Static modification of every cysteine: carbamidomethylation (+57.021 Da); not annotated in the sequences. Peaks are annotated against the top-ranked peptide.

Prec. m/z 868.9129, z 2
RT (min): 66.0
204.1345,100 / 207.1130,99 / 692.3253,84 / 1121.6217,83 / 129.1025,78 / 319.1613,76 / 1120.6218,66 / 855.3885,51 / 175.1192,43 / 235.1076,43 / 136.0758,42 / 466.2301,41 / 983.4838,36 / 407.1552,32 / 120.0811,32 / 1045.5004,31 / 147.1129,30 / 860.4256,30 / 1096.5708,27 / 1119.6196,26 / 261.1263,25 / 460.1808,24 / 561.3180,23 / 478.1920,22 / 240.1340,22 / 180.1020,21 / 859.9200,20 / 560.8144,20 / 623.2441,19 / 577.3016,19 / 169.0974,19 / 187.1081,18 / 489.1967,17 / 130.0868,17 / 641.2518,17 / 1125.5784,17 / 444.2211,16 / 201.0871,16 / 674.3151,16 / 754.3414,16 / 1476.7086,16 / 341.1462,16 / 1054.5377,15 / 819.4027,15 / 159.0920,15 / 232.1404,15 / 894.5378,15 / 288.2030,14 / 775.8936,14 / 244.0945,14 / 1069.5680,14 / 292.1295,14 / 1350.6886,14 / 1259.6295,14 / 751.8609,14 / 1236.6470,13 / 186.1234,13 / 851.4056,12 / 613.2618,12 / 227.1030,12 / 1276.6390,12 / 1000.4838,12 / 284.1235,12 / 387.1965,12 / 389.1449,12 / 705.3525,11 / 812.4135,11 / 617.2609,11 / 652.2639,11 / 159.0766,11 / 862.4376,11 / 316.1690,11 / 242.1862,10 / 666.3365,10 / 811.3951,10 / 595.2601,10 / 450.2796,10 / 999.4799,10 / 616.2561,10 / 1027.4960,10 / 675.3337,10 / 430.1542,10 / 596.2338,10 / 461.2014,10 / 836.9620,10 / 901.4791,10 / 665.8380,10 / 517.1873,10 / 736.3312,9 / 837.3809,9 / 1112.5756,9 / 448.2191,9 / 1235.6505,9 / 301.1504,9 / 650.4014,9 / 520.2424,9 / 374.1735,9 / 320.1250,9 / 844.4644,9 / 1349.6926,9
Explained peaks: immonium F 120.0811 | y1-H2O 129.1025 | y1-NH3 130.0868 | immonium Y 136.0758 | y1 147.1129 | y2-H2O 186.1234 | y2-NH3 187.1081 | y2 204.1345 | a2 207.1130 | internal-PE 227.1030 | b2 235.1076 | internal-LK 242.1862 | internal-GDA 244.0945 | b3 292.1295 | y3-H2O 301.1504 | y3 319.1613 | internal-FGD 320.1250 | internal-PEF 374.1735 | b4-H2O 389.1449 | b4 407.1552 | y4-H2O 448.2191 | b5-H2O 460.1808 | y4 466.2301 | b5 478.1920 | internal-PEFN(deam) 489.1967 | a6 613.2618 | b6-H2O 623.2441 | b6 641.2518 | y11^2 665.8380 | y11^2+i 666.3365 | y6-H2O 674.3151 | y6 692.3253 | b7-H2O 736.3312 | y13^2 751.8609 | b7 754.3414 | y7-H2O 837.3809 | y7 855.3885 | y8 983.4838 | b9-H2O 1027.4960 | b9 1045.5004 | y9 1096.5708 | y10 1259.6295
Top hit: SFGDAYLKYPEFN(deam)GK, 99%
PTMs: deamidation on N13; Molecular formula: C82H113N17O25; Calculated monoisotopic mass: 1735.8094 Da; Mass error: +1.1 ppm; Bond coverage: 12 of 14; Organism: Ectocarpus siliculosus; Precursor neutral mass: 1735.811 Da; Residues the ladder does not order: S1-F2, P10-E11

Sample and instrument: The sample comes from Ectocarpus siliculosus. Conditions of this sample: strain: Ec32; material: histones from isolated nuclei; extract: acid-extracted histones, SDS-PAGE gel band, protease digest. Proteins were digested with trypsin. Acquired on Q Exactive HF-X with HCD.